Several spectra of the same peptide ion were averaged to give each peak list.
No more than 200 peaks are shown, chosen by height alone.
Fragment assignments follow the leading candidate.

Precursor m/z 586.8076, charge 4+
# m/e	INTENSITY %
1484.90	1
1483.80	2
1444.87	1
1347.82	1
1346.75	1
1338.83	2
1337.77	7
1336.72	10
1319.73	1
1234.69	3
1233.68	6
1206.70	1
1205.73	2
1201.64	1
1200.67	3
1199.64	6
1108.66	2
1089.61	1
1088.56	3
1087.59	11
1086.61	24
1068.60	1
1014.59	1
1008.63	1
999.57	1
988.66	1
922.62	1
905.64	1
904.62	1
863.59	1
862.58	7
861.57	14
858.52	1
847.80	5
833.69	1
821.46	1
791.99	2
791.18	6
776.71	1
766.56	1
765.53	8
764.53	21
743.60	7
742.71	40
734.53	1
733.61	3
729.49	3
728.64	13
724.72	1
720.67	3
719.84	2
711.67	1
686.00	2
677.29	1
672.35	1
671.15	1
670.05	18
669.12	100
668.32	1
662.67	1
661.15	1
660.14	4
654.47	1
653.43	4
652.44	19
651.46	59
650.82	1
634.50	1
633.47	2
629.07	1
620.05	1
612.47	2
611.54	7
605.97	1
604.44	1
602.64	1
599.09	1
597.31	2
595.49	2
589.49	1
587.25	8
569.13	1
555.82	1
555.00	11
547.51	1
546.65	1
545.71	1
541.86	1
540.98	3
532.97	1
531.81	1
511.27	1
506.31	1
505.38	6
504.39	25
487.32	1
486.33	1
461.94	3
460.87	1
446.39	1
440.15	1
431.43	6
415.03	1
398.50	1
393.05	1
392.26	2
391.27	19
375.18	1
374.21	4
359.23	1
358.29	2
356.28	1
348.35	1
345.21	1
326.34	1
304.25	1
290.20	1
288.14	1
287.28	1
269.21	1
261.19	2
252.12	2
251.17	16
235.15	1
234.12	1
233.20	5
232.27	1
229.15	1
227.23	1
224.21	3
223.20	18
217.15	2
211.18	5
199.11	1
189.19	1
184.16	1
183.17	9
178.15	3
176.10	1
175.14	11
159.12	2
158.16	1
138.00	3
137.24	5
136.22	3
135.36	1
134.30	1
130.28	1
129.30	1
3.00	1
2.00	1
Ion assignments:
y1	175.14
y3	391.27
y4	504.39
y5	651.46
y6	764.53
y7	861.57
y7^2+	431.43
b2	251.17
b8^2+	461.94
b9^2+	555.00
b10^2+	611.54
b11	1336.72
b11^2+	669.12
b12^2+	742.71
b13^2+	791.18
b14^2+	847.80
y3-17	374.21
b2-18	233.20
b12-18^2+	733.61
a2	223.20
imm(W)	159.12
y3-17 isotope	375.18
y3 isotope	392.26
y4 isotope	505.38
y5 isotope	652.44
y6 isotope	765.53
y7 isotope	862.58
b11 isotope	1337.77
Match: HISTRPETWLDFPLFISER (99%)
Monoisotopic mass: 2343.2012 Da
Explained intensity: 63%
Bond coverage: 11 of 18
Residues the ladder does not order: H1-I2, S3-T8, S17-E18

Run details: The sample was sourced from Zea mays. The data were collected using HCD fragmentation. Fragment tolerance: 0.5 m/z.